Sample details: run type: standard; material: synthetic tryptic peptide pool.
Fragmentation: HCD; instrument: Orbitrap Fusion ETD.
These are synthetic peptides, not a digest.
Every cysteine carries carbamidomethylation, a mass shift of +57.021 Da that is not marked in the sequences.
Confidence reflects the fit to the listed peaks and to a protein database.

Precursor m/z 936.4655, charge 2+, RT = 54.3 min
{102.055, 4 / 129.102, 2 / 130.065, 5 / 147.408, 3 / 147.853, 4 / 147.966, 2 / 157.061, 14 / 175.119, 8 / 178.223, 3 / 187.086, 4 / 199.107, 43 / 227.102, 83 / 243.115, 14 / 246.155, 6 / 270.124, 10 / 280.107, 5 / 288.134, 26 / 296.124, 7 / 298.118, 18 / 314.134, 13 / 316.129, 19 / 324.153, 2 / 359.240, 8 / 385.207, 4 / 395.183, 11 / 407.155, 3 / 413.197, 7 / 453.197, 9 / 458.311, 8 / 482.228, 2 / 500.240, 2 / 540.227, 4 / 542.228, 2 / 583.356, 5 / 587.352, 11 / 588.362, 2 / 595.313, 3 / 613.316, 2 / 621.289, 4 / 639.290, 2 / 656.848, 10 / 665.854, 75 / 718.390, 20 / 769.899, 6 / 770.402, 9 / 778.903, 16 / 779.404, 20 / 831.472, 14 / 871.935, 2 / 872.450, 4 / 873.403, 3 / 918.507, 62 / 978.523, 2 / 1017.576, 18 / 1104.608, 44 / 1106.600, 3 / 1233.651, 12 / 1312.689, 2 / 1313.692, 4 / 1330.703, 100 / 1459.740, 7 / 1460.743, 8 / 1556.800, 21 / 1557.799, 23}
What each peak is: y(1) 175.119 | y(2) 246.155 | y(3) 359.240 | y(4) 458.311 | y(5) 587.352 | y(6) 718.390 | y(7) 831.472 | y(8) 918.507 | y(9) 1017.576 | y(10) 1104.608 | y(11) 1233.651 | y(12) 1330.703 | y(12)++ 665.854 | y(13) 1459.740 | y(14) 1556.800 | y(14)++ 778.903 | y(15)++ 871.935 | b(2) 316.129 | b(4) 542.228 | y(12)-H2O 1312.689 | y(12)-H2O++ 656.848 | y(14)-H2O++ 769.899 | b(2)-H2O 298.118 | a(1) 102.055 | a(2) 288.134 | internal-PE-CO 199.107 | internal-PE 227.102 | internal-PES-H2O 296.124 | internal-PES 314.134 | internal-PEP 324.153 | internal-PESV 413.197 | internal-PEPE 453.197 | internal-PESVS 500.240 | internal-PEPES 540.227 | internal-PESVSL 613.316 | internal-PEPESV 639.290 | y(5) isotope 588.362 | y(14)-H2O++ isotope 770.402 | y(14)++ isotope 779.404 | y(13) isotope 1460.743 | y(14) isotope 1557.799
Possible sequences:
1. EWPEPESVSLMEVLAR [very strong, 99%]
Modifications: none | Calculated monoisotopic mass: 1870.9135 Da | Precursor error: +1.6 ppm | Share of listed intensity explained: 87% | Bond coverage: 15 of 15 | Order taken from the database: none